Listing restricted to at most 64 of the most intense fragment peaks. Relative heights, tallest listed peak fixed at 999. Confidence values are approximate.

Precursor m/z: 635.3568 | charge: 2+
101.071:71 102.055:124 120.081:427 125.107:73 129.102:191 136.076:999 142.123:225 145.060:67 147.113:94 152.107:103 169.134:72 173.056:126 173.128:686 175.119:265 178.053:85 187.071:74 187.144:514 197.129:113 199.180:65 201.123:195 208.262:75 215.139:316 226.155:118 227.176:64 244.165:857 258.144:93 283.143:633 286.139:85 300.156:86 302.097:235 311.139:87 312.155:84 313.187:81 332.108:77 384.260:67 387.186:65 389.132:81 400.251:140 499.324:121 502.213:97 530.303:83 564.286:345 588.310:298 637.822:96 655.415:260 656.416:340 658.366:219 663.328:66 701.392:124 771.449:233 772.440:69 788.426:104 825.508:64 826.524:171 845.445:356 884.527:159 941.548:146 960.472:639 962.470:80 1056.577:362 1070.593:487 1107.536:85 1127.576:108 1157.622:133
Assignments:
| m/z | ion |
|---|---|
| 147.113 | y1 |
| 244.165 | y2 |
| 400.251 | y4 |
| 499.324 | y5 |
| 655.415 | y7 |
| 825.508 | y9 |
| 215.139 | b2 |
| 502.213 | b5 |
| 129.102 | y1-H2O |
| 226.155 | y2-H2O |
| 197.129 | b2-H2O |
| 312.155 | b3-H2O |
| 187.144 | a2 |
| 286.139 | internal DGI |
| 313.187 | internal GVVG |
| 332.108 | internal TDD |
| 389.132 | internal TDDG |
Peptide call: LTDDGIGVVGVPK, probability 99%
Formula: C56H96N14O19 | Precursor error: +1.1 ppm | Intensity explained: 25% | Bonds covered: 8 of 12 | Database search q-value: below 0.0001 | Source protein: Pyrophosphate--fructose 6-phosphate 1-phosphotransferase (pfp, Q9AGC0) | Position in protein: 112-124 | Protein's organism: Amycolatopsis mediterranei | Measured neutral mass: 1268.699 Da | Order not fixed by the main ion series: L1-T2, G7-V8, G10-V11
Probable co-eluting peptide: TVGELIQNQIR (2+, m/z 635.86): y1 175.119, b2 201.123, b3 258.144, b4 387.186, y4 530.303, y5 658.366, y6 771.449, y7 884.527, y9 1070.593

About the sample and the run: The sample is from Amycolatopsis mediterranei S699. The sample: material: cells. Digestion enzyme: trypsin. The mass spectrometer was Q Exactive.